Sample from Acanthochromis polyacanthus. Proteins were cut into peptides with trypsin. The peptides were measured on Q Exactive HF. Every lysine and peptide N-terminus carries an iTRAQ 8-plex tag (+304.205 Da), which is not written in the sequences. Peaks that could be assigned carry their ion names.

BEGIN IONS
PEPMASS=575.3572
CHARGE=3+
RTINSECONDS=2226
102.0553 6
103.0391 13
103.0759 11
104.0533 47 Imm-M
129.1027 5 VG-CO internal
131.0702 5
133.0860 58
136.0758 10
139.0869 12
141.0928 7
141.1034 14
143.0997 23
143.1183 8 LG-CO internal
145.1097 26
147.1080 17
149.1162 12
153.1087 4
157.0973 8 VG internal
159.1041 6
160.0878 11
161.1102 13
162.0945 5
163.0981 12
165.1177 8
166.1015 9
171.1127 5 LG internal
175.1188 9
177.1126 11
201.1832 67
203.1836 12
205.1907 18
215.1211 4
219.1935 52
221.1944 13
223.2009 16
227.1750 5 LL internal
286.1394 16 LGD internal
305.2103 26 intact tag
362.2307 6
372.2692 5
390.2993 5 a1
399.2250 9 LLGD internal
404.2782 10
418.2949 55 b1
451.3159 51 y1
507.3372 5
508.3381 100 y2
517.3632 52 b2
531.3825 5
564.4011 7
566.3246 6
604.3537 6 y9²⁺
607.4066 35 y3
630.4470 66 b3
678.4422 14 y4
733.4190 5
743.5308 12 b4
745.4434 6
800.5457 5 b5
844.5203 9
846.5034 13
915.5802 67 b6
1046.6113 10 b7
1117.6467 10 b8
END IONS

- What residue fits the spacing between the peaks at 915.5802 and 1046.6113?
  The spacing of 131.0311 matches methionine (M), whose residue mass is 131.0405.

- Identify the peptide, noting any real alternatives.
  LVLLGDMAVGK
Confidence: very strong

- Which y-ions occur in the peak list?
  y1, y2, y3, y4 and y9.

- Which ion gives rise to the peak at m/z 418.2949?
  The ion b1 accounts for m/z 418.2949: the first residue (L), charge 1+.

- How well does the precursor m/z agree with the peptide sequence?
  Theoretical m/z = 575.3582, thus error = -1.7 ppm.